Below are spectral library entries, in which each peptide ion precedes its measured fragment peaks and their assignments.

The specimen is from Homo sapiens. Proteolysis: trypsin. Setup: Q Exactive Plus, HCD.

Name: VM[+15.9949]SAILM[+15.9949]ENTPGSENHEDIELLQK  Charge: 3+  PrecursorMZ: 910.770
129.1023 21 y1-H2O
136.0756 9
147.1128 20 y1
155.1178 13
166.0863 100
180.1017 12
183.1129 10 b2-CH4SO
230.0845 19
235.0748 13 int. M[+15.9949]S
240.1342 12
242.1494 11 int. LQ
247.1111 61 b2
257.1604 17 y2-H2O
258.1444 29 y2-NH3
272.1604 15 int. SAI
275.1714 26 y2
277.0855 10 int. M[+15.9949]E
306.1124 18 int. M[+15.9949]SA
316.1324 23 b3-H2O
334.1424 25 b3
387.1697 37 b4-H2O
388.2549 21 y3
405.1799 34 b4
419.1962 17 int. M[+15.9949]SAI
490.2667 10 a5
500.2525 9 b5-H2O
501.3384 15 y4
518.2653 15 b5
630.3830 13 y5
743.4653 11 y6
804.8974 46 y14 2+
855.4225 10 y15 2+
976.9697 11 y17 2+
987.5474 9
1050.4846 9 y18 2+
1108.4547 9
1124.6057 9 y9
1221.5482 8
1334.6244 10
1608.7876 40 y14
Posterior probability: 99%

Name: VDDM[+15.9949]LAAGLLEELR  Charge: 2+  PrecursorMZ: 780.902
102.0556 12 immonium E
104.7538 8
120.0808 18
136.0754 8
137.4652 9
169.1333 11
175.1186 28 y1
182.0453 9
235.9066 8
263.0693 23 int. DM[+15.9949]
274.1881 17
286.1398 21
288.2025 26 y2
330.1293 29 b3
377.4944 8
378.0960 33 int. DDM[+15.9949]
381.1873 9
399.2236 21
406.0940 14
417.2470 12 y3
477.1651 22 b4
491.1799 12 int. DDM[+15.9949]L
498.2420 8
504.5363 8
546.2834 16 y4
562.2552 8
597.2852 9 b6-CH4SO
659.3738 21 y5
698.3745 35
772.4630 11 y6
829.4899 59 y7
830.4794 28
900.5181 96 y8
971.5533 100 y9
1001.4912 21
1084.6312 34 y10
1121.6902 11
1134.5525 10
1135.5709 11
1298.6742 10
Posterior probability: 99%

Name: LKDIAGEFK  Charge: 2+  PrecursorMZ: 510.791
101.0714 4 int. AG-CO
102.0554 3 immonium E
110.0717 11
120.0810 24 immonium F
129.0661 3 int. AG
129.1025 100 y1-H2O
130.0865 8 y1-NH3
136.0758 8
141.1023 3
147.1129 14 y1
168.0768 3
169.0971 3
173.1286 3
175.1192 8
183.1126 3
186.0877 3
187.0717 4 int. GE
191.1180 6
201.1233 5 int. DI-CO
219.1131 3
226.1193 3
229.1180 3 int. DI
242.1862 5 b2
244.1653 3
258.1086 5 int. AGE
272.1247 3
280.1293 5
294.1812 18 y2
298.1402 8
326.1349 6
343.1619 4
357.2141 5 b3
454.2493 6 y8 2+
480.2463 8 y4
486.2192 3
551.2825 14 y5
664.3679 10 y6
761.3840 3 y7-H2O
779.3936 34 y7
907.4940 4 y8
Posterior probability: 99%

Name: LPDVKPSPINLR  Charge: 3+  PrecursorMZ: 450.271
101.0714 3
110.0716 8
120.0810 19
129.1024 46
130.0864 3
136.0757 12
147.1129 5
175.1190 18 y1
183.1492 7 a2
185.0918 6
185.1650 4
187.1443 3
201.1237 3
213.0869 24
217.1335 14
228.1704 5
263.1390 100
306.6950 6 y5 2+
312.1551 11
319.1420 3
321.6710 5
391.2076 3
398.7390 4 y7 2+
402.2461 9 y3
412.5750 9 y11 3+
418.2082 18
419.2034 26
462.2459 3
462.7869 5 y8 2+
490.2409 78
515.3298 5 y4
545.2827 34
569.8328 4 y10 2+
573.2776 38
612.3829 14 y5
637.2757 62
639.2736 5
699.4147 5 y6
796.4672 57 y7
924.5543 3 y8
Posterior probability: 99%

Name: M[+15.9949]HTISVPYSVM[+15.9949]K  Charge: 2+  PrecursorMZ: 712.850
110.0716 28 immonium H
120.0807 11
129.1023 32 y1-H2O
130.0865 14 y1-NH3
136.0757 24 immonium Y
147.1131 22 y1
175.1193 23
193.1092 17
204.0770 19
221.1033 89 b2-CH4SO
230.1500 20 y2-CH4SO
239.1146 8 int. HT
257.1071 10 a2
285.1017 100 b2
294.1483 37 y2
322.1500 11 b3-CH4SO
330.1454 14 int. PYS-H2O
348.1560 8 int. PYS
368.1388 19 b3-H2O
386.1491 27 b3
393.2164 8 y3
416.2526 13 y4-CH4SO
429.2126 11
434.2606 8
447.2260 8 int. SVPY
480.2505 14 y4
481.2187 12 b4-H2O
499.2327 11 b4
568.2523 11 b5-H2O
667.3232 21 b6-H2O
676.3669 60 y6-CH4SO
685.3303 13 b6
740.3658 54 y6
862.4670 19 y8-CH4SO
926.4650 17 y8
975.5526 18 y9-CH4SO
1039.5448 9 y9
1058.5773 8
1076.6027 25 y10-CH4SO
1140.6014 13 y10
Posterior probability: 99%

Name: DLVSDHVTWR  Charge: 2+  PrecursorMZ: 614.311
101.0715 9
102.0554 13
110.0717 33 immonium H
120.0810 39
129.0663 8
129.1025 100
130.0865 18
136.0758 26
143.1183 9
147.1129 29
157.1337 10
169.0612 9
171.1127 11
173.1286 18
175.1192 36 y1
183.1132 21
186.0873 18
187.1440 10
201.1236 64 a2
204.1344 8
215.1396 9
229.1184 51 b2
244.1657 10
291.1663 9
333.1875 15
462.2451 10 y3
549.3239 10
561.3168 9 y4
696.3922 12
698.3762 18 y5
701.4418 11
811.4211 16
900.4355 22 y7
927.5383 8
945.5022 10
984.5585 36
999.5012 25 y8
1097.6517 10
1098.6415 15
1114.5293 9
Posterior probability: 98%